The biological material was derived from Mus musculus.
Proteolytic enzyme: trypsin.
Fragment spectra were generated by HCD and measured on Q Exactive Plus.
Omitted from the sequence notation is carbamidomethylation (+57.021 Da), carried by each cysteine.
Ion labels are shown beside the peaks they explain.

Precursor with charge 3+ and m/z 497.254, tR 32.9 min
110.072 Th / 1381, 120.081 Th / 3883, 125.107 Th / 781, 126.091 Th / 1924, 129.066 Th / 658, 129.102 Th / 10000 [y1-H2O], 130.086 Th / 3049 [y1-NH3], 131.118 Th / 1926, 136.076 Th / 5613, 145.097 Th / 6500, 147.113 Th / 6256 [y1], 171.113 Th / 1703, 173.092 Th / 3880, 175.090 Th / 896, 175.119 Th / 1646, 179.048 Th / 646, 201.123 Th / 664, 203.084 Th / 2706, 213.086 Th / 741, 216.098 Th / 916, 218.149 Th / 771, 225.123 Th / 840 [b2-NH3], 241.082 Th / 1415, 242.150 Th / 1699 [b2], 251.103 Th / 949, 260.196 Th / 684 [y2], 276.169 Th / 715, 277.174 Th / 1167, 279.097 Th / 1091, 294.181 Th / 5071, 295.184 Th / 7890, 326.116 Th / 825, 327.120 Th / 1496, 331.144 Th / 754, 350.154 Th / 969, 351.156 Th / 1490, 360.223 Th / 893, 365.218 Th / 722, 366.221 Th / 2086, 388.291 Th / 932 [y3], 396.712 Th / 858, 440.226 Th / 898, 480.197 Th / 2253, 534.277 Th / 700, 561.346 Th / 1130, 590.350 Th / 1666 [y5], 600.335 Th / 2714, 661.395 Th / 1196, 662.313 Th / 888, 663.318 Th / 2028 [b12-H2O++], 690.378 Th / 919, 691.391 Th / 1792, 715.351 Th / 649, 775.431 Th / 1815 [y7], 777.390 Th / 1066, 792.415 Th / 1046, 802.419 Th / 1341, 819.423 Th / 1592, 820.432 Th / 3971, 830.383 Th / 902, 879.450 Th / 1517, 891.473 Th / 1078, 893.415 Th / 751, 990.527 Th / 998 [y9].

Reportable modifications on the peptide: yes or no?
None to report.

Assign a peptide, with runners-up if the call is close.
LQEESQNASDKLK
Posterior probability: 99%
Not ruled out: none found

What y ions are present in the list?
y1, y2, y3, y5, y7 and y9.

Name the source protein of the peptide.
Signal-induced proliferation-associated 1-like protein 1 (Sipa1l1, Q8C0T5), residues 1757 to 1769.